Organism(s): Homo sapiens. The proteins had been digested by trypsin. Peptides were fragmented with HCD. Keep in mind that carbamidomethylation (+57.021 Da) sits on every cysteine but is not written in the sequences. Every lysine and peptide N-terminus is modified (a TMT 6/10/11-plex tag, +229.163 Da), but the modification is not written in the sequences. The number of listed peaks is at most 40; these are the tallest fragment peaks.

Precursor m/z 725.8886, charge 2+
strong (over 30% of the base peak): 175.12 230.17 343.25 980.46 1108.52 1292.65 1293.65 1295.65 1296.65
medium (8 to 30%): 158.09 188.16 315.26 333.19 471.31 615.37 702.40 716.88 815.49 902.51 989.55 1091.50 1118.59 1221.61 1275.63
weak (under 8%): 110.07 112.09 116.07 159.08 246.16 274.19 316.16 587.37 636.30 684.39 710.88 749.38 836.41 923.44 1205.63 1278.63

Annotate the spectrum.
y1 (175.12); y2 (246.16); y3 (333.19); y6 (636.30); y7 (749.38); y8 (836.41); y9 (923.44); y10 (980.46); y11 (1108.52); b1 (343.25); b2 (471.31); b4 (615.37); b5 (702.40); b6 (815.49); b7 (902.51); b8 (989.55); b9 (1118.59); b10 (1205.63); y1-NH3 (158.09); y3-NH3 (316.16); y11-NH3 (1091.50); b5-H2O (684.39); a1 (315.26); a4 (587.37); precursor-H2O^2 (716.88); int(SA) (159.08); imm(R-NH3) (112.09); whole tag (230.17)

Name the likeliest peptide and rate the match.
LQGSSLSSESAR
Conf.: 99%
Other candidates: n/a

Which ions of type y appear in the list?
y1, y2, y3, y6, y7, y8, y9, y10 and y11.

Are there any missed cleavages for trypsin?
None.

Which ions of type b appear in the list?
b1, b2, b4, b5, b6, b7, b8, b9 and b10.